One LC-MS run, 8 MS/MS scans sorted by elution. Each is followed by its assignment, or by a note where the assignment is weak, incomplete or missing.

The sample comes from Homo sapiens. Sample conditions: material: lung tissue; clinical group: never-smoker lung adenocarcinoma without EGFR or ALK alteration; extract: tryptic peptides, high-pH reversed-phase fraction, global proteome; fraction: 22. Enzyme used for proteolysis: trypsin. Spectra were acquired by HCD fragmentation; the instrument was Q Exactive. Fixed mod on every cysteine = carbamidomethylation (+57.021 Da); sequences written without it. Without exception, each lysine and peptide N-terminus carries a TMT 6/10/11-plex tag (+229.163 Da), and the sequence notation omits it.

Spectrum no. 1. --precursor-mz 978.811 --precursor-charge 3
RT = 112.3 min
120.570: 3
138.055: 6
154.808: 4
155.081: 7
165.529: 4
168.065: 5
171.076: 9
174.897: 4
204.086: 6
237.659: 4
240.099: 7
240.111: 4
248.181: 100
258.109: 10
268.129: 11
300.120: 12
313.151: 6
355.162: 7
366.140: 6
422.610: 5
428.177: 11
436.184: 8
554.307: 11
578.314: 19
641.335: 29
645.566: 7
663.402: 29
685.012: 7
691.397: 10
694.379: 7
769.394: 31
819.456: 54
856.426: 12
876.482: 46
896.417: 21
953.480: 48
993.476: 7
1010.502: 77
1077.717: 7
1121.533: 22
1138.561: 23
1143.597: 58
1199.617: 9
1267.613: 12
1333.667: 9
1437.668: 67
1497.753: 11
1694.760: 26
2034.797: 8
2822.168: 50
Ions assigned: 155.081 is int. GP, 171.076 is int. P(ox)G, 240.099 is int. EQ-H2O, 258.109 is int. EQ, 268.129 is int. GPP(ox), 300.120 is int. P(ox)GE, 313.151 is int. PSGA, 355.162 is int. PP(ox)GS, 428.177 is int. P(ox)GEQ, 554.307 is y6, 578.314 is b4, 641.335 is y7, 663.402 is a5, 691.397 is b5, 769.394 is y9, 819.456 is b6, 856.426 is y10, 876.482 is b7, 896.417 is y20 2+, 953.480 is y11, 993.476 is y12-NH3, 1010.502 is y12, 1121.533 is y13-NH3, 1138.561 is y13, 1143.597 is b10, 1267.613 is y14, 1437.668 is y16, 1497.753 is b14, 1694.760 is y19
Shortlist:
  GFSGLQGPP(ox)GPP(ox)GSP(ox)GEQGPSGASGPAGPR 70%

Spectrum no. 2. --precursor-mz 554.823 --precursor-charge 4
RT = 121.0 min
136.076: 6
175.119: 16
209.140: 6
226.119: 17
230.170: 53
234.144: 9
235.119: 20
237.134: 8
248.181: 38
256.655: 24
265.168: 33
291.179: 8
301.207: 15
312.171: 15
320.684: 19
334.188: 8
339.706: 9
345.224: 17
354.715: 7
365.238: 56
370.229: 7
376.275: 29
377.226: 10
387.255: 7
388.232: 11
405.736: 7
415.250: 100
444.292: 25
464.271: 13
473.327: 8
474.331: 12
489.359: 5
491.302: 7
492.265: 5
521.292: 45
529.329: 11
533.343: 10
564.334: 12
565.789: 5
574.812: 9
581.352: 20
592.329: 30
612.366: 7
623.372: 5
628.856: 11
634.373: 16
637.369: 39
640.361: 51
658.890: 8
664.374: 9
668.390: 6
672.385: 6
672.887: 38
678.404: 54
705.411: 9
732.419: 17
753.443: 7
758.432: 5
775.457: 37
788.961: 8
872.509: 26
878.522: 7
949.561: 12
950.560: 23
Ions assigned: 136.076 is Y immonium, 175.119 is y1, 230.170 is tag ion, 291.179 is y5 2+, 301.207 is b1, 334.188 is int. PHV, 339.706 is y6 2+, 345.224 is y3, 388.232 is y7 2+, 444.292 is y4, 581.352 is y5, 678.404 is y6, 758.432 is y7-NH3, 775.457 is y7, 872.509 is y8
Shortlist:
  ARANPQLGAYAPPPHVIGR with an M+2 precursor 85%
Theoretical neutral mass: 2213.2384 Da
Explained intensity: 26%

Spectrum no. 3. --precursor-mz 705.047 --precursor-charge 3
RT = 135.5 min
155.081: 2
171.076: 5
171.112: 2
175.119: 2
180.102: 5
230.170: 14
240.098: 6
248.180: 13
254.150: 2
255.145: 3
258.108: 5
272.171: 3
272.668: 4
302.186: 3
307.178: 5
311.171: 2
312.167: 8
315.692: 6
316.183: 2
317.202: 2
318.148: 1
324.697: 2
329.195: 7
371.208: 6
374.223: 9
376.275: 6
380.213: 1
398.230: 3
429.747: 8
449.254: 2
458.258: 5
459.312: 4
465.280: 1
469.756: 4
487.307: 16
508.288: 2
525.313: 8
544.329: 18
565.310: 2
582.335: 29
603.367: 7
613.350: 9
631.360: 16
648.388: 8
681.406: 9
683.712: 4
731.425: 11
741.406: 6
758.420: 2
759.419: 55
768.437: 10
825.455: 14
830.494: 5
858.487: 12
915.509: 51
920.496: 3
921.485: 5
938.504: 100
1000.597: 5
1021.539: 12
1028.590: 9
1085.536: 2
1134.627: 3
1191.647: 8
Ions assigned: 155.081 is int. GP, 171.076 is int. P(ox)G, 171.112 is int. GL, 175.119 is y1, 230.170 is tag ion, 240.098 is int. P(ox)GS-H2O, 254.150 is int. VGP, 255.145 is y2-NH3, 258.108 is int. P(ox)GS, 272.171 is y2, 311.171 is int. GPVG, 312.167 is y3-NH3, 317.202 is b1, 318.148 is int. GLM(ox), 329.195 is y3, 374.223 is b2, 459.312 is a3, 469.756 is y10 2+, 487.307 is b3, 508.288 is y5-NH3, 525.313 is y5, 544.329 is b4, 565.310 is y6-NH3, 582.335 is y6, 603.367 is a5, 613.350 is b5-H2O, 631.360 is b5, 681.406 is y7, 683.712 is prec-CH4SO 3+, 731.425 is a6, 741.406 is b6-H2O, 759.419 is b6, 768.437 is y8, 825.455 is y9, 830.494 is a7, 858.487 is b7, 915.509 is b8, 920.496 is y10-H2O, 921.485 is y10-NH3, 938.504 is y10, 1000.597 is a9, 1021.539 is y11-CH4SO, 1028.590 is b9, 1085.536 is y11, 1134.627 is y12-CH4SO, 1191.647 is y13-CH4SO
Shortlist:
  SGLGSQVGLM(ox)P(ox)GSVGPVGPR 90%
Theoretical neutral mass: 2112.1200 Da
Explained intensity: 86%

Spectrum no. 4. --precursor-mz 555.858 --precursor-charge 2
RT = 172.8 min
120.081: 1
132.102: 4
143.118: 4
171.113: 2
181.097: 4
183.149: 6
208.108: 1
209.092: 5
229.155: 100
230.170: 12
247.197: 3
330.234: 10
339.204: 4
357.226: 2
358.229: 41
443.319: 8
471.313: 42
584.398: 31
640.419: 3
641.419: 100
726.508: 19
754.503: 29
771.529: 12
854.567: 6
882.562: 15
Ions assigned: 132.102 is y1, 143.118 is int. LG-CO, 171.113 is int. LG, 229.155 is y2, 230.170 is tag ion, 330.234 is a1, 339.204 is y3-H2O, 358.229 is b1, 443.319 is a2, 471.313 is b2, 584.398 is b3, 641.419 is b4, 726.508 is a5, 754.503 is b5, 854.567 is a6, 882.562 is b6
Shortlist:
  QLLGLQPI 99%
Theoretical neutral mass: 1109.7011 Da
Explained intensity: 92%

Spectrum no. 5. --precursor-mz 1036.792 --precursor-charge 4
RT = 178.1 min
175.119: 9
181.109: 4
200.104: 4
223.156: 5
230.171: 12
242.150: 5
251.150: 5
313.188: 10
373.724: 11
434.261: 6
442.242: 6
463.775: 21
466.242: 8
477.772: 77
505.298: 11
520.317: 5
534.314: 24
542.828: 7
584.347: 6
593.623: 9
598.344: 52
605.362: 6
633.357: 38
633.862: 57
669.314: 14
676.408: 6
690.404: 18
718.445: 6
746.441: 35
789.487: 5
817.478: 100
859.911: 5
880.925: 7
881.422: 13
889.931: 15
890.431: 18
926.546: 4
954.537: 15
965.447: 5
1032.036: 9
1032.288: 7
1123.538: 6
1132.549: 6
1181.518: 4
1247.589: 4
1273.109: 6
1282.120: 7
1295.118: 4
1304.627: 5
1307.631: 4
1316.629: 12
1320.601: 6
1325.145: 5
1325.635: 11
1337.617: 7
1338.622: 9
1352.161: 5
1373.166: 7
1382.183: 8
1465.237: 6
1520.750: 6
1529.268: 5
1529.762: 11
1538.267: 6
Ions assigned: 175.119 is y1, 200.104 is int. AQ, 223.156 is int. HI-CO, 230.171 is tag ion, 242.150 is int. QL, 251.150 is int. HI, 313.188 is int. AQL, 434.261 is b2, 442.242 is int. DVRA, 466.242 is y3, 477.772 is b7 2+, 505.298 is b3, 534.314 is b8 2+, 593.623 is y14 3+, 598.344 is b9 2+, 605.362 is a4, 633.357 is b4, 633.862 is b10 2+, 669.314 is y10 2+, 690.404 is b11 2+, 718.445 is a5, 746.441 is b5, 789.487 is a6, 817.478 is b6, 880.925 is y14-H2O 2+, 881.422 is y14-NH3 2+, 889.931 is y14 2+, 890.431 is y14 2+ isotope, 926.546 is a7, 954.537 is b7, 965.447 is y7, 1123.538 is y19-NH3 2+, 1273.109 is y22-NH3 2+, 1316.629 is y23-NH3 2+, 1320.601 is y10-NH3, 1325.145 is y23 2+, 1337.617 is y10, 1338.622 is y10 isotope, 1373.166 is y24-NH3 2+, 1465.237 is y26-NH3 2+, 1529.268 is y27-NH3 2+, 1529.762 is y27-NH3 2+ isotope
Shortlist:
  FGAQLAHIQALISGIEAQLGDVRADSERQNQEYQR with an M+3 precursor 75%
  FGAQLAHIQALISGIEAQ(deam)LGDVRADSERQNQEYQR with an M+2 precursor 15%
The 1 Da shift has two readings: isotope or deamidation.

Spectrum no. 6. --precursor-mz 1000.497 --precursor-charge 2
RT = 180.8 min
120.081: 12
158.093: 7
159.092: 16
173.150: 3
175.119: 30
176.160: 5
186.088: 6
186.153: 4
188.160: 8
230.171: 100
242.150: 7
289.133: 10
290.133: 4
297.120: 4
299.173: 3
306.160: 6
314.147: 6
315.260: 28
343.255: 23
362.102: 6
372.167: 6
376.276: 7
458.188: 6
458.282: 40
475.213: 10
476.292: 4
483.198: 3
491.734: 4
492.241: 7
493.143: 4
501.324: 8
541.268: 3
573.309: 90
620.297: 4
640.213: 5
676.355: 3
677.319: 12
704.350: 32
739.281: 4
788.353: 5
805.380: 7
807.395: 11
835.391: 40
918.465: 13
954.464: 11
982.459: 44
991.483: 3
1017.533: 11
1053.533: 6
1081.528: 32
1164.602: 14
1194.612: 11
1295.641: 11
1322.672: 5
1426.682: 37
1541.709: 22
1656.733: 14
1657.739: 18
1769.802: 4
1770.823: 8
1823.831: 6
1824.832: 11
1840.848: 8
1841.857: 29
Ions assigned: 120.081 is F immonium, 158.093 is y1-NH3, 159.092 is W immonium, 175.119 is y1, 186.088 is int. QG, 230.171 is tag ion, 242.150 is int. LQ, 289.133 is y2-NH3, 299.173 is int. LQG, 306.160 is y2, 314.147 is int. QGQ, 315.260 is a1, 343.255 is b1, 362.102 is int. DDM, 372.167 is int. GQW, 458.282 is b2, 475.213 is y3-NH3, 492.241 is y3, 493.143 is int. DDMM, 573.309 is b3, 620.297 is y4, 676.355 is a4, 677.319 is y5, 704.350 is b4, 788.353 is y6-NH3, 805.380 is y6, 807.395 is a5, 835.391 is b5, 918.465 is y7, 954.464 is a6, 982.459 is b6, 991.483 is prec-NH3 2+, 1017.533 is y8, 1053.533 is a7, 1081.528 is b7, 1164.602 is y9, 1194.612 is b8, 1295.641 is y10, 1322.672 is b9, 1426.682 is y11, 1541.709 is y12, 1656.733 is y13, 1657.739 is y13 isotope
Shortlist:
  IDDMMFVLQGQWMR with an M+1 precursor 99%
Theoretical neutral mass: 1997.9728 Da
Explained intensity: 85%

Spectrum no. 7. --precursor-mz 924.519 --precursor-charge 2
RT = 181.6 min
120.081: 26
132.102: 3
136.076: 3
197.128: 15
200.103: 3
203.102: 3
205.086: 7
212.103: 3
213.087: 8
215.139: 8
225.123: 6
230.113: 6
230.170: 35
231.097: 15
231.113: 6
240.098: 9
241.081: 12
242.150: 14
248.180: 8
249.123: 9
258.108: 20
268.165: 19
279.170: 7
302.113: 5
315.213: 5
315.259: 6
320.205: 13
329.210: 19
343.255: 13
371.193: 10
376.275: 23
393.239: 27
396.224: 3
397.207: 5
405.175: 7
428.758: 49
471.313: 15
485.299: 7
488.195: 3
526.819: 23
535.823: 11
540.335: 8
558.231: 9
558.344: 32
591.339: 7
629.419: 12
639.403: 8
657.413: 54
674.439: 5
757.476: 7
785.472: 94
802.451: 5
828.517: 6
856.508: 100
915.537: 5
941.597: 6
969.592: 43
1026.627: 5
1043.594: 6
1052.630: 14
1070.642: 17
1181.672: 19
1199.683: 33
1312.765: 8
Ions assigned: 120.081 is F immonium, 132.102 is y1, 197.128 is int. LT-H2O, 200.103 is int. QA, 203.102 is int. TE-CO, 213.087 is int. TE-H2O, 215.139 is int. LT, 230.113 is int. QE-CO, 230.170 is tag ion, 231.097 is int. TE, 240.098 is int. QE-H2O, 242.150 is int. IQ, 258.108 is int. QE, 279.170 is y2, 315.259 is a1, 343.255 is b1, 371.193 is int. EIQ, 405.175 is int. QEF, 471.313 is b2, 540.335 is b3-H2O, 558.344 is b3, 629.419 is a4, 639.403 is b4-H2O, 657.413 is b4, 757.476 is a5, 785.472 is b5, 828.517 is a6, 856.508 is b6, 941.597 is a7, 969.592 is b7, 1052.630 is b8-H2O, 1070.642 is b8, 1181.672 is b9-H2O, 1199.683 is b9, 1312.765 is b10
Shortlist:
  LQSVQALTEIQEFI 99%
Theoretical neutral mass: 1847.0243 Da
Explained intensity: 69%

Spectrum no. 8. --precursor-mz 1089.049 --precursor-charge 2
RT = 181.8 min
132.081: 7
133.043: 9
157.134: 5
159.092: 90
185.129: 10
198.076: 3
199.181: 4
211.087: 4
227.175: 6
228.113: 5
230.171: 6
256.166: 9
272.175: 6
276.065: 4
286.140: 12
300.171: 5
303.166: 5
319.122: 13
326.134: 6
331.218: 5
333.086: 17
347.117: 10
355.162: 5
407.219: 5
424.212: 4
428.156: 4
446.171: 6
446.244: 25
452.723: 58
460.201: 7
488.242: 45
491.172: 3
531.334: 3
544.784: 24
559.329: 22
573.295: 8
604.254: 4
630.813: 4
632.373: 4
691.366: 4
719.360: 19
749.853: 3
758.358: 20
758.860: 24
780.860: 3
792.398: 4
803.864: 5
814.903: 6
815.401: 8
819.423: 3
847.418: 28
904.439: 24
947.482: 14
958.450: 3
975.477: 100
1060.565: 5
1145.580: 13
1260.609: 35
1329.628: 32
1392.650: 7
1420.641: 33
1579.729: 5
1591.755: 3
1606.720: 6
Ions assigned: 133.043 is C(cam) immonium, 159.092 is W immonium, 185.129 is y2-H2O, 199.181 is int. LL-CO, 227.175 is int. LL, 230.171 is tag ion, 256.166 is y3-H2O, 272.175 is int. WL-CO, 276.065 is int. DC, 286.140 is int. LGD, 300.171 is int. WL, 319.122 is int. CW-CO, 331.218 is b1, 333.086 is int. GDC, 347.117 is int. CW, 446.171 is int. LGDC, 446.244 is b2, 460.201 is int. CWL, 531.334 is a3, 559.329 is b3, 691.366 is a4, 719.360 is b4, 819.423 is a5, 847.418 is b5, 904.439 is b6, 947.482 is a7, 958.450 is b7-NH3, 975.477 is b7, 1145.580 is b9, 1260.609 is b10, 1392.650 is a11, 1420.641 is b11, 1606.720 is b12
Shortlist:
  TDICQGALGDCWLLAAIA 99%
Theoretical neutral mass: 2176.0860 Da
Explained intensity: 63%